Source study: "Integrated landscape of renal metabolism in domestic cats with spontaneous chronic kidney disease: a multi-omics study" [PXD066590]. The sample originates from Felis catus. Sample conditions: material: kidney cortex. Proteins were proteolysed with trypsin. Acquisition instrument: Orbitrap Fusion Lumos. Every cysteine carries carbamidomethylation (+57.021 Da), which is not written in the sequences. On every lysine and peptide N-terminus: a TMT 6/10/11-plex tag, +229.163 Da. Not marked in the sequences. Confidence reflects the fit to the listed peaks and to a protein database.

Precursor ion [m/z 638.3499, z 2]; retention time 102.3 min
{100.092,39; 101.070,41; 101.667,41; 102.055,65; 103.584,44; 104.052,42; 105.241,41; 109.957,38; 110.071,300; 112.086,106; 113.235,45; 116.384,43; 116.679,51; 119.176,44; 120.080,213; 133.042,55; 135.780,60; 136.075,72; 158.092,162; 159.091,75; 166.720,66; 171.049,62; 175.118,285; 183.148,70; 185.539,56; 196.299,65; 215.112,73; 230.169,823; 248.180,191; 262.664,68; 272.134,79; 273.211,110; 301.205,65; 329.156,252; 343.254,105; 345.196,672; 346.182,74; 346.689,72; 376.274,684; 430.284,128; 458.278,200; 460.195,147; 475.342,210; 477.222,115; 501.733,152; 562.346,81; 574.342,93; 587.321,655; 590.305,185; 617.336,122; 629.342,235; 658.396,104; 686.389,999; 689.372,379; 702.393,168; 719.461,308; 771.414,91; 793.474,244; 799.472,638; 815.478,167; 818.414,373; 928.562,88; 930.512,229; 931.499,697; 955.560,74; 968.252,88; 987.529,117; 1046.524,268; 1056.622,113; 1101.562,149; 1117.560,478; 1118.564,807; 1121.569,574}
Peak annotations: y1+ +R = 175.118; y4+ +GGG = 346.182; y5+ +M = 477.222; y6+ +I = 590.305; y7+ +V = 689.372; y8+ +E = 818.414; y9+ +I = 931.499; b1+ +D = 345.196; b2+ +I = 458.278; b3+ +E = 587.321; b4+ +V = 686.389; b5+ +I = 799.472; b6+ +M = 930.512; b7+ +G = 987.529; y1-NH3+ = 158.092; y2-NH3+ = 215.112; y3-NH3+ = 272.134; y4-NH3+ = 329.156; y5-NH3+ = 460.195; a2+ = 430.284; a4+ = 658.396; precursor-H2O++ = 629.342; imm(E) = 102.055; imm(M) = 104.052; imm(R-NH3) = 112.086; whole tag = 230.169
Leading candidate: DIEVIMGGGR
Confidence: 0.99
Other contenders: nothing close
Mods: only the fixed ones
Elemental formula: C51[13C]4H95N14[15N]O17S
Protein's organism: Felis catus
Neutral mass: 1274.685 Da
Order taken from the database: none